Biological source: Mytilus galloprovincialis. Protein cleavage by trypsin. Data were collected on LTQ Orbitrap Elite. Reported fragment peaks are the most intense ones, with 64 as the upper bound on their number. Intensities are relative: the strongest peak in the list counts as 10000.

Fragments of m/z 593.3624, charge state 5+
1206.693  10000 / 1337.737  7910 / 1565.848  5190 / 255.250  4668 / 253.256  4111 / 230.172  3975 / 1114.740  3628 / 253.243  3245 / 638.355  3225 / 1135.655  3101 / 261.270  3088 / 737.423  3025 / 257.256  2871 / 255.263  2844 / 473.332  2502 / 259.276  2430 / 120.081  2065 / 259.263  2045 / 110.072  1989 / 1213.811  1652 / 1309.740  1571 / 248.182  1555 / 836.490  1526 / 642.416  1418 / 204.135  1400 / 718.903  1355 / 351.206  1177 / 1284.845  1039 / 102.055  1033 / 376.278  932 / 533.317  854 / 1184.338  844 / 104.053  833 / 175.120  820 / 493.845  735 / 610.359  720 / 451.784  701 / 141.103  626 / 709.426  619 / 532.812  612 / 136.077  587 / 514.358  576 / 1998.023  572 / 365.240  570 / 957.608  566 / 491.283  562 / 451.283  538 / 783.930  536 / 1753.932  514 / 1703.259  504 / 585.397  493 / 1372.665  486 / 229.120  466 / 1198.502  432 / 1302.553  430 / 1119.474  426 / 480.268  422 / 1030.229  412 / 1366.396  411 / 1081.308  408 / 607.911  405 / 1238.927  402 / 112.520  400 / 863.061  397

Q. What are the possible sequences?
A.
1. [TMT6plex]-K[TMT6plex]QADYAAMVELAVGAGVK[TMT6plex]PK[TMT6plex] (firm, 99%)

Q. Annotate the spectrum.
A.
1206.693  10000 b_7 / 1337.737  7910 b_8 / 1565.848  5190 b_10 / 255.250  4668 none / 253.256  4111 none / 230.172  3975 whole tag / 1114.740  3628 y_7 / 253.243  3245 none / 638.355  3225 none / 1135.655  3101 b_6 / 261.270  3088 none / 737.423  3025 none / 257.256  2871 none / 255.263  2844 none / 473.332  2502 y_2 / 259.276  2430 none / 120.081  2065 none / 259.263  2045 none / 110.072  1989 none / 1213.811  1652 y_8 / 1309.740  1571 a_8 / 248.182  1555 none / 836.490  1526 none / 642.416  1418 none / 204.135  1400 none / 718.903  1355 b_9^2 / 351.206  1177 none / 1284.845  1039 y_9 / 102.055  1033 immonium E / 376.278  932 y_1 / 533.317  854 none / 1184.338  844 none / 104.053  833 immonium M / 175.120  820 none / 493.845  735 y_5^2 / 610.359  720 none / 451.784  701 none / 141.103  626 none / 709.426  619 none / 532.812  612 b_5^2 / 136.077  587 immonium Y / 514.358  576 internal-GVK[TMT6plex] / 1998.023  572 none / 365.240  570 none / 957.608  566 none / 491.283  562 none / 451.283  538 b_4^2 / 783.930  536 none / 1753.932  514 none / 1703.259  504 none / 585.397  493 internal-AGVK[TMT6plex] / 1372.665  486 none / 229.120  466 none / 1198.502  432 none / 1302.553  430 none / 1119.474  426 none / 480.268  422 none / 1030.229  412 none / 1366.396  411 none / 1081.308  408 none / 607.911  405 none / 1238.927  402 none / 112.520  400 none / 863.061  397 none

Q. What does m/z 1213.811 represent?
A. Peak m/z 1213.811 -> y_8: the last 8 residues (VGAGVKPK), charge 1+.